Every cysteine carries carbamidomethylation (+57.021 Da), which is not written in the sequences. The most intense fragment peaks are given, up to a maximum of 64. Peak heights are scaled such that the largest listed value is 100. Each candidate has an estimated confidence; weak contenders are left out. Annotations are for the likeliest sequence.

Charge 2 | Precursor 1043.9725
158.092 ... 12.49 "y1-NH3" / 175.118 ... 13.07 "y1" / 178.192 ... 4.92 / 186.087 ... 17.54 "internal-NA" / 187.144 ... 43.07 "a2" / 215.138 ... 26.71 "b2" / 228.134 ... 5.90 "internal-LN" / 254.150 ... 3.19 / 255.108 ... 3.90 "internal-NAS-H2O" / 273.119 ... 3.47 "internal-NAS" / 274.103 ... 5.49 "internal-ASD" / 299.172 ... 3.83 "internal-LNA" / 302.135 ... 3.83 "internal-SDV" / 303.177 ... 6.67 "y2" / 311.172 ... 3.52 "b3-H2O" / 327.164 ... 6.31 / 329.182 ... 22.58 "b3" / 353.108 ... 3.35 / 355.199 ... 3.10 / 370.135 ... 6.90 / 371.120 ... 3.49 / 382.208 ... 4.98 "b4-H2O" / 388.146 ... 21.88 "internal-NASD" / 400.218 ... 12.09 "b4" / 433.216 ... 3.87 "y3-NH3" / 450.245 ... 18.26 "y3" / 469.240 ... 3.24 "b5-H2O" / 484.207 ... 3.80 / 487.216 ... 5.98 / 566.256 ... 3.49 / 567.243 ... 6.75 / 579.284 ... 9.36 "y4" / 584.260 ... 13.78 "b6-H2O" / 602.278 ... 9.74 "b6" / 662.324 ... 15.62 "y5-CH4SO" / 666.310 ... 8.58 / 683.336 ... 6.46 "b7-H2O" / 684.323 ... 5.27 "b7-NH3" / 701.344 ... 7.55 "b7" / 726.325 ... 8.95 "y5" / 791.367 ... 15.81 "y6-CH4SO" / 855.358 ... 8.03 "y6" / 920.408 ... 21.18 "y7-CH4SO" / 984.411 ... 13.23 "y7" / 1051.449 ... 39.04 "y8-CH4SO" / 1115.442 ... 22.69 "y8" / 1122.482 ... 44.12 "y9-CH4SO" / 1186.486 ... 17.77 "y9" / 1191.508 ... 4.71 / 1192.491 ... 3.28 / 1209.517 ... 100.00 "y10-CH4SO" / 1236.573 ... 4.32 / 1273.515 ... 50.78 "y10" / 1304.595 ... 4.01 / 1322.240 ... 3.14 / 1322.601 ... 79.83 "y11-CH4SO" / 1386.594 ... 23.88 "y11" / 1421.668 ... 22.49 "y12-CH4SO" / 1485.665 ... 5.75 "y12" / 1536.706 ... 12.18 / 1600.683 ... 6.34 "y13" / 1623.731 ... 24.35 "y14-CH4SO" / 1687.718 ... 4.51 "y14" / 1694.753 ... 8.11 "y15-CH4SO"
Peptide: TLNASDVLSAMEEM(ox)EFQR, very high, 99%
Mods: oxidation on M14
Bond coverage: 16 of 17
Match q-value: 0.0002
Observed mass: 2085.930 Da
Residues whose order the peaks leave open: T1-L2

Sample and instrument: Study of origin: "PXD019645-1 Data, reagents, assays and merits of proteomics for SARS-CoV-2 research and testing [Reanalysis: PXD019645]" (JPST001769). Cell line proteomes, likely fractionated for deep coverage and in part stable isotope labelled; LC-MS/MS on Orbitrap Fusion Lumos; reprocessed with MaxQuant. Digestion: trypsin. Measured on Orbitrap Fusion Lumos.